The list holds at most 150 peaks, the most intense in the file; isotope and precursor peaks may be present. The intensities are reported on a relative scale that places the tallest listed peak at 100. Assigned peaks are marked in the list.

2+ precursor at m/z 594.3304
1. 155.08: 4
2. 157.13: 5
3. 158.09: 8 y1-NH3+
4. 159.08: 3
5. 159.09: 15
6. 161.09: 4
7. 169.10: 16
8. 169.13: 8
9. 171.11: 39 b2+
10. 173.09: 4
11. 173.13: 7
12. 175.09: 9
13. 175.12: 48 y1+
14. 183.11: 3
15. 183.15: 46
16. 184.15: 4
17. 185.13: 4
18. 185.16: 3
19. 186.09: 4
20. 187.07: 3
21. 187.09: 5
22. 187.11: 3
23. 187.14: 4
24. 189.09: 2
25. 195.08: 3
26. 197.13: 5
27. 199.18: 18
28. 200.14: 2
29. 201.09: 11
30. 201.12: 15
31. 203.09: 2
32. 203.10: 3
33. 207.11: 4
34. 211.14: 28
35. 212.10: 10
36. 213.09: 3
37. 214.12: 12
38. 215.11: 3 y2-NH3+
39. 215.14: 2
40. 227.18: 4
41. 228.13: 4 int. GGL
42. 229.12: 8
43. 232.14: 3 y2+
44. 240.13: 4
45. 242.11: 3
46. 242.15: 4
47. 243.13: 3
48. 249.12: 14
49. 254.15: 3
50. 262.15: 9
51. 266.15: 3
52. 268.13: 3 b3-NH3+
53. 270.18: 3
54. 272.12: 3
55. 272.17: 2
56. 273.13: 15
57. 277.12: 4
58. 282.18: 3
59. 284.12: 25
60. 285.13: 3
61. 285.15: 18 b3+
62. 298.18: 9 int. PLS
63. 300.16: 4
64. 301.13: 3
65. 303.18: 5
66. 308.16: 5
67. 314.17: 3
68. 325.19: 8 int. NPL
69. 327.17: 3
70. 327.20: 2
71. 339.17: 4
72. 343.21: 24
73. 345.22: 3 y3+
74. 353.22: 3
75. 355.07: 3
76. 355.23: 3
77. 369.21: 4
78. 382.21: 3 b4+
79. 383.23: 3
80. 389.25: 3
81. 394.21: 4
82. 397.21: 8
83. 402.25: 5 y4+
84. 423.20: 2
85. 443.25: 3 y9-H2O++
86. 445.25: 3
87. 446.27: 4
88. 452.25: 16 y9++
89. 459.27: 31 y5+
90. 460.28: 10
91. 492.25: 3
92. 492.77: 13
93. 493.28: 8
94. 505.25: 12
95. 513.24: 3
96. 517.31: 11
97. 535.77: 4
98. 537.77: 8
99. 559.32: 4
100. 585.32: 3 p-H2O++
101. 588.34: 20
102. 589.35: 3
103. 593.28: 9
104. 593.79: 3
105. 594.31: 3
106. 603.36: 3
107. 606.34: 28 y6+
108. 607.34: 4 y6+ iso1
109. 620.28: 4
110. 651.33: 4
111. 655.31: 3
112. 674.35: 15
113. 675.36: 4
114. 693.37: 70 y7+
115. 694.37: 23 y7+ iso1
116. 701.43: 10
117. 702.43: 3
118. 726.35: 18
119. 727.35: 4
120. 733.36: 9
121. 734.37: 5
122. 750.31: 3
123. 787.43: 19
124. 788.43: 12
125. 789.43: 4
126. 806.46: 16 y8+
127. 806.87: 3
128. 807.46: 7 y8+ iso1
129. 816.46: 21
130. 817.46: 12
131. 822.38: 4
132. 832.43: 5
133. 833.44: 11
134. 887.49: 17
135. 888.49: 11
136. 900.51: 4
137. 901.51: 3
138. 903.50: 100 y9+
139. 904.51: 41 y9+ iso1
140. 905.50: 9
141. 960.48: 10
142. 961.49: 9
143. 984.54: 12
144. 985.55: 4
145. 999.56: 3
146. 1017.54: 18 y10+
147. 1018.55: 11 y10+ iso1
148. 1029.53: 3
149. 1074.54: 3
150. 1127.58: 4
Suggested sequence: AVNPLSFGGLGR
Confidence: confident
PTMs: none | Calculated monoisotopic mass: 1186.6459 Da | Precursor mass error: +0.3 ppm | Intensity explained: 38% | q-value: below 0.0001 | Source protein: NnrU family protein (SPO1134, Q5LUC0) | Species: Ruegeria pomeroyi
Likely interfering peptide: MAPADLAAALSR, charge 2, m/z 593.82; its peaks: 203.09 is b2+, 262.15 is y2+, 446.27 is y4+, 517.31 is y5+, 588.34 is y6+, 701.43 is y7+, 816.46 is y8+, 887.49 is y9+, 984.54 is y10+

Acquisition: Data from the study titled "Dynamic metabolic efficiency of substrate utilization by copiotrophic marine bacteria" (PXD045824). The study's record names Alteromonas macleodii and Ruegeria pomeroyi DSS-3. The sample: strain: DSS-3; material: cells; medium: acetate. The proteins had been digested by trypsin. Spectra were acquired on Orbitrap Fusion.